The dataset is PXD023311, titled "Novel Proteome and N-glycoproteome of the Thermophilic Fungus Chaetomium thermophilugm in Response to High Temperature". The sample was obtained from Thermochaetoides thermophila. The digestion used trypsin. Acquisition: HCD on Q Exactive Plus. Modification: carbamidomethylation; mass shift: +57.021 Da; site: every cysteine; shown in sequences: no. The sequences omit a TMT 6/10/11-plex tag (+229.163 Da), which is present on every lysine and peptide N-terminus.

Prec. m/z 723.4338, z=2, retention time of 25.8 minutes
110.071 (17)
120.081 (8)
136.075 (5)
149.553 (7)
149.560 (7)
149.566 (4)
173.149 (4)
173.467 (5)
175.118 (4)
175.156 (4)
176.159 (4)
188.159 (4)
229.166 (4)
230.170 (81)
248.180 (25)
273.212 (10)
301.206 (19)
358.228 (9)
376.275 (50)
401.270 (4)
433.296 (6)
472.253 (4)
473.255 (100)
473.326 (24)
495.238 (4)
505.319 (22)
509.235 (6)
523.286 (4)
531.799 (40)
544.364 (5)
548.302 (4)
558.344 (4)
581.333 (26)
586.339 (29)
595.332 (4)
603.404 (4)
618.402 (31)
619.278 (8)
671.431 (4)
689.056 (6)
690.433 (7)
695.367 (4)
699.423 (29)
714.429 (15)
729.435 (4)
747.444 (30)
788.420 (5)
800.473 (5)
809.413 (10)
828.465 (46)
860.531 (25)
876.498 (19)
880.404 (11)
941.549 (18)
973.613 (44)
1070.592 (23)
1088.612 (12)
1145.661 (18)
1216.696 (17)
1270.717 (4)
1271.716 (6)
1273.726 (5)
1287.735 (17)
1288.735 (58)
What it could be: {"AGDILELEK": "very strong, 99%"}
Elemental formula: C59[13C]8H114N12[15N]2O20
Monoisotopic mass: 1444.8543 Da
Precursor error: -0.9 ppm
Matched intensity: 59%
Bonds covered: 8 of 8
Precursor neutral mass: 1444.853 Da
Peptide ends: one end was not made by the enzyme
What each peak is: 230.170: intact tag | 273.212: a1 | 301.206: b1 | 358.228: b2 | 376.275: y1 | 473.255: b3 | 505.319: y2 | 558.344: a4 | 586.339: b4 | 618.402: y3 | 671.431: a5 | 699.423: b5 | 714.429: p-H2O++ | 729.435: y4-H2O | 747.444: y4 | 800.473: a6 | 828.465: b6 | 860.531: y5 | 941.549: b7 | 973.613: y6 | 1070.592: b8 | 1145.661: y8